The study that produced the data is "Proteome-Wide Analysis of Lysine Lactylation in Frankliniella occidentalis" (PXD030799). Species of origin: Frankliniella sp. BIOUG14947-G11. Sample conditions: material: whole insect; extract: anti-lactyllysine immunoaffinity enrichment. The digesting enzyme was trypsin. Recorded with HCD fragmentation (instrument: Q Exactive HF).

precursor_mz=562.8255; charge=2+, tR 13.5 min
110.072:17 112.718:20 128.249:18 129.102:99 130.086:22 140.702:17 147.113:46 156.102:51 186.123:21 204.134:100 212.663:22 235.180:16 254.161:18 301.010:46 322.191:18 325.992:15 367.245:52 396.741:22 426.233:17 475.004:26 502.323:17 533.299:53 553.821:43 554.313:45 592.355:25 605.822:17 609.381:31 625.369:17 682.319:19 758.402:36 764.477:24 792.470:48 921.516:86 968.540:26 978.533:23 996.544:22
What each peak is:
y1+ 147.113
y2+ 204.134
y6+ 758.402
y8+ 968.540
b2+ 254.161
b3+ 367.245
b5+ 592.355
b6+ 792.470
b6++ 396.741
b7+ 921.516
b8+ 978.533
y1-H2O+ 129.102
y1-NH3+ 130.086
y2-H2O+ 186.123
a6+ 764.477
prec-H2O++ 553.821
prec-NH3++ 554.313
int PQK[+72.0211] 426.233
Possible sequences:
1. RPLPQK[+72.0211]EGK (probable)
Modified residues: lactylation on K6
Error: +1.3 ppm
Share of listed intensity explained: 63%
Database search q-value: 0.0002
Residues whose order the peaks leave open: P4-Q5